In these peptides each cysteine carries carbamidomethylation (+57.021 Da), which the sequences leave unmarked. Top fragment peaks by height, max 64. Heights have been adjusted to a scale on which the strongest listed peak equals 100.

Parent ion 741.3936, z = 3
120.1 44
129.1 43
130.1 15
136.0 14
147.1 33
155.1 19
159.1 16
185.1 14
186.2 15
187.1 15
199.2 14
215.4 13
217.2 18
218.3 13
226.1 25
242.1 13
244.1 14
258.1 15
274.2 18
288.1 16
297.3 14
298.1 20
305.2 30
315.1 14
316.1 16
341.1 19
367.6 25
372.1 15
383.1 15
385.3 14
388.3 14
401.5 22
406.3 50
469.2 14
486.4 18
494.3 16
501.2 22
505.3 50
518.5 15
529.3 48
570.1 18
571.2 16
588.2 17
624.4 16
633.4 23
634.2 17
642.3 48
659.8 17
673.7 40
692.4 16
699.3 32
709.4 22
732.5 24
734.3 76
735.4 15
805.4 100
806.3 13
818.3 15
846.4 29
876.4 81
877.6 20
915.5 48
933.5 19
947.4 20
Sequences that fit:
1) KSEALLGFSVENAAATQVTSAK, probability 99%
Chemical formula: C96H160N26O34
Monoisotopic mass: 2221.1590 Da
Share of listed intensity explained: 57%
Bonds covered: 14 of 21
Neutral mass: 2221.159 Da
Residues whose order the peaks leave open: K1-L5, V10-N12, S20-A21
Explained peaks: {"Imm-F": 120.1, "y1-H2O": 129.1, "y1": 147.1, "y3-NH3": 288.1, "y3": 305.2, "y4": 406.3, "y5": 505.3, "b5": 529.3, "y6": 633.4, "b6": 642.3, "b13^2": 673.7, "b7": 699.3, "b14^2": 709.4, "y7": 734.3, "y7 iso1": 735.4, "y8": 805.4, "y8 iso1": 806.3, "b8": 846.4, "y9": 876.4, "y9 iso1": 877.6, "b9-H2O": 915.5, "b9": 933.5, "y10": 947.4}

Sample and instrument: Proteins were cut into peptides with trypsin. Instrument used: Orbitrap Fusion Lumos. Fragment m/z values are accurate only to about 0.5.